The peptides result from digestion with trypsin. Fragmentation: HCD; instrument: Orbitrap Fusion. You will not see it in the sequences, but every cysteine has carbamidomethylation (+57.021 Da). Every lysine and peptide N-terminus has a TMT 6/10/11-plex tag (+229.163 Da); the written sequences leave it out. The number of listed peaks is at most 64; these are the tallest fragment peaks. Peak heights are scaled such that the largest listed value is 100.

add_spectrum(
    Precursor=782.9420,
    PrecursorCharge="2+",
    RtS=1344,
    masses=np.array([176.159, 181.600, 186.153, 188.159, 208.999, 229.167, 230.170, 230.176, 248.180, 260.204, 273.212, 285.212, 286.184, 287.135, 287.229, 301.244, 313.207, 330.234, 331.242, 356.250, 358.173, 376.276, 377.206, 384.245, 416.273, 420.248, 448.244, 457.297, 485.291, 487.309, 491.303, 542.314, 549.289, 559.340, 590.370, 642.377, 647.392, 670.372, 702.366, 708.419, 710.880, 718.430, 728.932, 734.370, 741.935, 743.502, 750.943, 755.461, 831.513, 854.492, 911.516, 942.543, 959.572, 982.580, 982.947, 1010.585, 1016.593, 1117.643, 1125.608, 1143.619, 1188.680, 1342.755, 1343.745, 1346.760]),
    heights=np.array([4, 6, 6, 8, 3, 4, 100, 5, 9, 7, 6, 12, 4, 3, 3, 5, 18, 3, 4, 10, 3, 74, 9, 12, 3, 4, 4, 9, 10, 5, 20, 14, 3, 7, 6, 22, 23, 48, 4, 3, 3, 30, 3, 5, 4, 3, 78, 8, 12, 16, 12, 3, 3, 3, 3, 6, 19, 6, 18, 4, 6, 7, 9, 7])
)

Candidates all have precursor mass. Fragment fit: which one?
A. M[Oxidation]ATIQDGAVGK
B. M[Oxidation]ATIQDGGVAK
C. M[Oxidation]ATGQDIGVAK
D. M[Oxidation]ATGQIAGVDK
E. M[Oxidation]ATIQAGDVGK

D. b and y ions matched in the spectrum: 7 for A, 7 for B, 10 for C, 14 for D and 8 for E.

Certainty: almost certain, 99%
Peak labels: whole tag 230.17; internal TGQ 287.14; internal ATGQ 358.17; y(1) 376.28; b(1) 377.21; b(2)-CH4SO 384.25; a(2) 420.25; b(2) 448.24; b(3)-CH4SO 485.29; y(2) 491.30; b(4)-CH4SO 542.31; b(3) 549.29; y(3) 590.37; y(4) 647.39; b(5)-CH4SO 670.37; y(5) 718.43; b(5) 734.37; prec-CH4SO 2+ 750.94; y(6) 831.51; b(7)-CH4SO 854.49; b(8)-CH4SO 911.52; y(7)-NH3 942.54; y(7) 959.57; b(9)-CH4SO 1010.59; y(8) 1016.59; y(9) 1117.64; b(10)-CH4SO 1125.61; y(10) 1188.68